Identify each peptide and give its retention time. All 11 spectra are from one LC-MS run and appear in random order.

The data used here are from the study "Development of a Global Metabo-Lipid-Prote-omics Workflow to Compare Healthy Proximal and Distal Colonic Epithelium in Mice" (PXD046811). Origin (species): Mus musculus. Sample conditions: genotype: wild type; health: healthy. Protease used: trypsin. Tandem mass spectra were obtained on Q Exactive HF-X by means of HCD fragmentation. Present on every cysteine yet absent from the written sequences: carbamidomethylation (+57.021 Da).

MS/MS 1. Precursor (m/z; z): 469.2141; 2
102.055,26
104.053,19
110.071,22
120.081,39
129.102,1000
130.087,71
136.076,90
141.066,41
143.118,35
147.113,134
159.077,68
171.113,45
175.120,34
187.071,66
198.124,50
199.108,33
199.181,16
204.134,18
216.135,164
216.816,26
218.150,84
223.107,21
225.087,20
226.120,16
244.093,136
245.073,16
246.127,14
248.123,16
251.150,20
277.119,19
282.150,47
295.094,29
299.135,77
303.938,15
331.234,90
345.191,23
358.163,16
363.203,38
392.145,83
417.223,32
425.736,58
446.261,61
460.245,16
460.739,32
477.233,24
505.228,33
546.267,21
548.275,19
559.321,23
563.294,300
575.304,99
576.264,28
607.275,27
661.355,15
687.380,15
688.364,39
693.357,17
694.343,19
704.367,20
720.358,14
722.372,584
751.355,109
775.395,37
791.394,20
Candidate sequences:
* GEGMPQYR, 0.95
What each peak is:
mz,ion
563.29,y4
244.09,b3
751.36,y6
136.08,immonium Y
159.08,a2
187.07,b2
282.15,y4²⁺
175.12,y1
102.06,immonium E
546.27,y4-NH3
104.05,immonium M
Apparently also in the isolation window: SKFEDLAK [z=2] - y1 147.11, b2 216.14, y2 218.15, y3 331.23, b3 363.20, y4 446.26, y5 575.30, b5 607.28, b6 720.36, y6 722.37, b7 791.39
RT (min): 39.3

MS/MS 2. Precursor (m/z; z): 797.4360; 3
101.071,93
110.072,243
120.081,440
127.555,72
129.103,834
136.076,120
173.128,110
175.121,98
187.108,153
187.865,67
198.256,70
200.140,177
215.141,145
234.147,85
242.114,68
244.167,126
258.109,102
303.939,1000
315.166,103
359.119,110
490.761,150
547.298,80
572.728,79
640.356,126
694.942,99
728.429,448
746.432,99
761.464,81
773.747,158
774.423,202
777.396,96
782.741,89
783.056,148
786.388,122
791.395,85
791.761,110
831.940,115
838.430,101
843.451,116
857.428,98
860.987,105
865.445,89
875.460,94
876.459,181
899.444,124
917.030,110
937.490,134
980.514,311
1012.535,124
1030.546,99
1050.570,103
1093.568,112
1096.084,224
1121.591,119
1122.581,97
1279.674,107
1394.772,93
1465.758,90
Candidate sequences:
* AKDQDILDLVSVLHDPETLLR, 0.99
What each peak is:
mz,ion
728.43,y6
980.51,y8
110.07,immonium H
1096.08,y19²⁺
774.42,b14²⁺
200.14,b2
490.76,y8²⁺
640.36,y11²⁺
899.44,b8
1012.54,b9
843.45,y7
831.94,b15²⁺
917.03,y16²⁺
791.76,prec-NH3³⁺
359.12,int DQD
1279.67,b12-H2O
315.17,b3
746.43,y13²⁺
175.12,y1
101.07,immonium Q
547.30,y9²⁺
RT (min): 117.5

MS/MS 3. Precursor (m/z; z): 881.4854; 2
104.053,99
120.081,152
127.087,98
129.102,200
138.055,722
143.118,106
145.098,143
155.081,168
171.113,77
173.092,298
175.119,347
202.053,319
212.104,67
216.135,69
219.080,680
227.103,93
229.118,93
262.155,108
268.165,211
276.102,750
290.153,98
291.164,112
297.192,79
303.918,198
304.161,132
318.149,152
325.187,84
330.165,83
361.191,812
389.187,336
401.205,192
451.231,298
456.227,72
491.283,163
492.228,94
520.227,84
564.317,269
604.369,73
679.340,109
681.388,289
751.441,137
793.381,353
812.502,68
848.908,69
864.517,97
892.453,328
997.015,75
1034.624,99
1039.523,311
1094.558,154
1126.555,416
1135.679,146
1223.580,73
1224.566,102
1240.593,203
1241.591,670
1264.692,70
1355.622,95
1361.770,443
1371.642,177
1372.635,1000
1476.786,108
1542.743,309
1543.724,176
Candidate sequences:
* ATIDPETGLLFLSLSKG, 0.99
What each peak is:
mz,ion
1361.77,y13
173.09,b2
681.39,y13²⁺
268.17,b3-H2O
401.21,b4
155.08,b2-H2O
491.28,y5
120.08,immonium F
1135.68,y11
145.10,a2
751.44,y7
291.16,y3
1476.79,y14
1034.62,y10
864.52,y8
330.17,int TID
604.37,y6
RT (min): 113.8

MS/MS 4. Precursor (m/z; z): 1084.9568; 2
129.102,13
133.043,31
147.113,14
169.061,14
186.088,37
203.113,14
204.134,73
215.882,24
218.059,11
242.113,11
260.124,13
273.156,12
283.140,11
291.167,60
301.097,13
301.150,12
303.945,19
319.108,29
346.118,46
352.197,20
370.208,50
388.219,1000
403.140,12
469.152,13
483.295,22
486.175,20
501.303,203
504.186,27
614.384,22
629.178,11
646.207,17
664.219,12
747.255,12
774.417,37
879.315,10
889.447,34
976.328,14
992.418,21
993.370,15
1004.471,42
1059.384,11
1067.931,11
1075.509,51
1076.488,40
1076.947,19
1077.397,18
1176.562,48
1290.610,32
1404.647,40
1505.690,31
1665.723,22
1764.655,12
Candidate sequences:
* GQCGTCTNNTADDCILPSGK, 0.99
What each peak is:
mz,ion
388.22,y4
501.30,y5
204.13,y2
291.17,y3
1075.51,y10
370.21,y4-H2O
1176.56,y11
346.12,b3
1004.47,y9
1404.65,y13
186.09,b2
774.42,y7
889.45,y8
1290.61,y12
1505.69,y14
133.04,immonium C(cam)
319.11,int CGT
504.19,b5
614.38,y6
1665.72,y15
483.30,y5-H2O
992.42,y18²⁺
486.18,b5-H2O
646.21,b6-H2O
169.06,b2-NH3
976.33,b9-NH3
147.11,y1
301.10,int CGT-H2O
129.10,y1-H2O
273.16,y3-H2O
747.26,b7-H2O
664.22,b6
403.14,b4
1764.66,b16-NH3
218.06,int CG
242.11,int PSG
879.32,b8
RT (min): 53.6

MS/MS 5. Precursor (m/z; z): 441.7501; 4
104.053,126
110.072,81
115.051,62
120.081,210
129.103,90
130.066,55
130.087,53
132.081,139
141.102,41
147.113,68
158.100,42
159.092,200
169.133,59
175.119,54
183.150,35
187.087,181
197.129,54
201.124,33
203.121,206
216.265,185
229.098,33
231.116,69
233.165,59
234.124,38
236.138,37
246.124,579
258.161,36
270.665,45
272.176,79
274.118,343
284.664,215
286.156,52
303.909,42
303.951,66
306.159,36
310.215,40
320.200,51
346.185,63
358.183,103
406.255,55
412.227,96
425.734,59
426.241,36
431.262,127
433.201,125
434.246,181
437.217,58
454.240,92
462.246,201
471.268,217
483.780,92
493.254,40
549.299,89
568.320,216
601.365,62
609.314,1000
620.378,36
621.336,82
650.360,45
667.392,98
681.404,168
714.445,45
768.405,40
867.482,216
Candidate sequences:
* NSRLPVMVWIHGGGLK, 0.99
What each peak is:
mz,ion
471.27,b4
568.32,b5
867.48,y8
284.66,b5²⁺
159.09,immonium W
434.25,y8²⁺
681.40,y7
431.26,y5
104.05,immonium M
358.18,b3
667.39,b6
483.78,y9²⁺
454.24,b4-NH3
129.10,y1-H2O
549.30,y10²⁺
110.07,immonium H
147.11,y1
425.73,y8-NH3²⁺
130.09,y1-NH3
650.36,b6-NH3
310.22,int LPV
236.14,b4²⁺
RT (min): 85.0

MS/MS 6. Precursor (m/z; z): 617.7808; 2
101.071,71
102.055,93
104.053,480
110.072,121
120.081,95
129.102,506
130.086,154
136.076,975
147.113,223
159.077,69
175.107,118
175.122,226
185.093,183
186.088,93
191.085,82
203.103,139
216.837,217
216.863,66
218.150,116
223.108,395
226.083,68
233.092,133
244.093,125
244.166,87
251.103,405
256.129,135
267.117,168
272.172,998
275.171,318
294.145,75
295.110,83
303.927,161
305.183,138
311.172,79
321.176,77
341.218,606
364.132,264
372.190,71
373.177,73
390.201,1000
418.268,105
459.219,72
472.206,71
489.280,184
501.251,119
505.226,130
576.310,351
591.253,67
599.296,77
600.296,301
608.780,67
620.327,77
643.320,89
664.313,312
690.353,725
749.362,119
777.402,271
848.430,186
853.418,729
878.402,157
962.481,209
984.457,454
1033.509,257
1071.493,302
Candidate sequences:
* YSMYNSVSQR, 0.99
What each peak is:
mz,ion
136.08,immonium Y
853.42,y7
690.35,y6
104.05,immonium M
984.46,y8
251.10,b2
223.11,a2
576.31,y5
1071.49,y9
364.13,b3-H2O
175.12,y1
489.28,y4
233.09,b2-H2O
101.07,immonium Q
608.78,prec-H2O²⁺
Apparently also in the isolation window: TTANAIYCPPK [z=2] - y1 147.11, b2 203.10, y2 244.17, y3 341.22, b5 459.22, y4 501.25, y5 664.31, y6 777.40, y7 848.43, y8 962.48
RT (min): 47.0

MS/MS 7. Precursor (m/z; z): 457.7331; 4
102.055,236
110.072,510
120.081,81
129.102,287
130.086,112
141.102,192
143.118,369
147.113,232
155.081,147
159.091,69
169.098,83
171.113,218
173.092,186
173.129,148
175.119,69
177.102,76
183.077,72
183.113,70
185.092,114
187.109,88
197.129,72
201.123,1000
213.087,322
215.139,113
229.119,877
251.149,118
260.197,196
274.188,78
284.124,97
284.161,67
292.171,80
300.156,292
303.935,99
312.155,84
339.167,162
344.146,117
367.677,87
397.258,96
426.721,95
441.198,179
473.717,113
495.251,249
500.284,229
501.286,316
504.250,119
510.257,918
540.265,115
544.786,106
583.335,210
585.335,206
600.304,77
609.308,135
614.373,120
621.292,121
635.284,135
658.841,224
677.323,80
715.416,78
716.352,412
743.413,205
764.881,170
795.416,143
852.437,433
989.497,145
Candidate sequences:
* VEAPDVEVHGPDWHLK, 0.99
What each peak is:
mz,ion
201.12,a2
510.26,y13³⁺
229.12,b2
110.07,immonium H
852.44,y7
716.35,y12²⁺
213.09,int PD
300.16,b3
129.10,y1-H2O
495.25,y8²⁺
102.06,immonium E
147.11,y1
658.84,y11²⁺
583.34,y4
260.20,y2
141.10,int AP-CO
441.20,int PDVE
764.88,y13²⁺
155.08,int GP
989.50,y8
795.42,y6
609.31,y10²⁺
251.15,int HL
344.15,int DVE
540.27,int PDVEV
185.09,int PD-CO
130.09,y1-NH3
544.79,y9²⁺
284.12,int APD
397.26,y3
426.72,y7²⁺
312.16,int PDV
169.10,int AP
292.17,y4²⁺
677.32,int PDVEVH
600.30,y10-H2O²⁺
159.09,immonium W
RT (min): 69.9

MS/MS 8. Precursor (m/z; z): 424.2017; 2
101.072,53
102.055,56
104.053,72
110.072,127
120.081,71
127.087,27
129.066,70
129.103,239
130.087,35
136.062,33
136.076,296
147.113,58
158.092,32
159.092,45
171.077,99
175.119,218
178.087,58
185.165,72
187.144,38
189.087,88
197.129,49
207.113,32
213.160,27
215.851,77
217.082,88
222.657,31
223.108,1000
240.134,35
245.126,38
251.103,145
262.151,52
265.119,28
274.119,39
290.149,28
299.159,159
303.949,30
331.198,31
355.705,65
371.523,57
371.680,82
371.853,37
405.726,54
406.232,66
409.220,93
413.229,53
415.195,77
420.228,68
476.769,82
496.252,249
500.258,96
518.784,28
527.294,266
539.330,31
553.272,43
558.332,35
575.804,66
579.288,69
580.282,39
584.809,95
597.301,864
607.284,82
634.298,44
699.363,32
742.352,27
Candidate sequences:
* SYTSFSR, 0.99
What each peak is:
mz,ion
223.11,a2
597.30,y5
136.08,immonium Y
496.25,y4
175.12,y1
251.10,b2
171.08,int TS-H2O
409.22,y3
189.09,int TS
371.68,y6-H2O²⁺
415.20,prec-H2O²⁺
120.08,immonium F
579.29,y5-H2O
262.15,y2
245.13,y2-NH3
158.09,y1-NH3
290.15,y5-H2O²⁺
265.12,int YT
742.35,y6-H2O
RT (min): 40.2

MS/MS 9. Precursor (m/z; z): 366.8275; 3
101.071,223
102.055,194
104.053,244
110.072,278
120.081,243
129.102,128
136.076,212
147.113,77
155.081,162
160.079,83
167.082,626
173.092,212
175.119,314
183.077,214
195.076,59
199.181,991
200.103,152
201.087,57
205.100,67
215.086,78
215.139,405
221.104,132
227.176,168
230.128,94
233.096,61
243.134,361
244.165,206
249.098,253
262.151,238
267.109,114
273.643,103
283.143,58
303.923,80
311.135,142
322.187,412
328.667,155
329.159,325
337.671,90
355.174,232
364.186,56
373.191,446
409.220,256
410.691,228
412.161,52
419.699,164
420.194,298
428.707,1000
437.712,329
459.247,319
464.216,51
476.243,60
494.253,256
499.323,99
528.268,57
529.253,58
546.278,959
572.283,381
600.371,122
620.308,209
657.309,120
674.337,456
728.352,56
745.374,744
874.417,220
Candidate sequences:
* EMEHYFSR, 0.99
What each peak is:
mz,ion
572.28,y4
175.12,y1
110.07,immonium H
409.22,y3
104.05,immonium M
120.08,immonium F
262.15,y2
355.17,y5²⁺
410.69,y6-H2O²⁺
136.08,immonium Y
102.06,a1
419.70,y6²⁺
233.10,a2
RT (min): 44.1

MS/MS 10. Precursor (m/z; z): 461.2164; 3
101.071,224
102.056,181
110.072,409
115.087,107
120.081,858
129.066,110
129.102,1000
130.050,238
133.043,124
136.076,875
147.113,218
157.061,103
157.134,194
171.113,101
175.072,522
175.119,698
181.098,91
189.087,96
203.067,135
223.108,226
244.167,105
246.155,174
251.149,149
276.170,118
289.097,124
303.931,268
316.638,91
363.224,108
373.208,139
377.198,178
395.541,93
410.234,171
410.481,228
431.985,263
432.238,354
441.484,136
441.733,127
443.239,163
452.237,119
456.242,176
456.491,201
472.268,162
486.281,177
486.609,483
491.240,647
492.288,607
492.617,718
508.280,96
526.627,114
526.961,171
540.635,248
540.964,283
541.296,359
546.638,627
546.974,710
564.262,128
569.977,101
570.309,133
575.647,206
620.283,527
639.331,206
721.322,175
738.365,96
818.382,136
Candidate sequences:
* FKQCPTENMAR, 0.99
What each peak is:
mz,ion
120.08,immonium F
175.12,y1
491.24,y4
620.28,y5
101.07,immonium Q
102.06,immonium E
377.20,y3
721.32,y6
246.16,y2
818.38,y7
564.26,b4
133.04,immonium C(cam)
276.17,b2
RT (min): 33.9

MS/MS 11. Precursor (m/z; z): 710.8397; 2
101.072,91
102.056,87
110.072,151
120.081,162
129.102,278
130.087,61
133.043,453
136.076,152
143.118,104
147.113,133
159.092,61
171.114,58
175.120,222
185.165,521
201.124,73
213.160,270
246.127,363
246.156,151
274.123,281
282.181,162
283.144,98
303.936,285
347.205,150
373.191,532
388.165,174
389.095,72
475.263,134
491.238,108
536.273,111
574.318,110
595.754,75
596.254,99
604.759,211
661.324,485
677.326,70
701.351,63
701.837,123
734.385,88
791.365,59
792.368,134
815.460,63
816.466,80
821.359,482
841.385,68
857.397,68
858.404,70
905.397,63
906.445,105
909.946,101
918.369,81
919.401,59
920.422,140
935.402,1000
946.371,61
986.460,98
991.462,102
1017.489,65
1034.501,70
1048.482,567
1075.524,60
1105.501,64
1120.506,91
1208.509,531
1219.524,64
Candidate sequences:
* VLCLNCGEQTAR, 0.99
What each peak is:
mz,ion
935.40,y8
1048.48,y9
373.19,b3
1208.51,y10
185.17,a2
661.32,y6
821.36,y7
133.04,immonium C(cam)
246.13,int LC-CO
274.12,int LC
213.16,b2
175.12,y1
604.76,y10²⁺
388.17,int CLN
246.16,y2
347.21,y3
475.26,y4
701.84,prec-H2O²⁺
596.25,y10-NH3²⁺
101.07,immonium Q
102.06,immonium E
918.37,y8-NH3
595.75,y10-H2O²⁺
RT (min): 51.1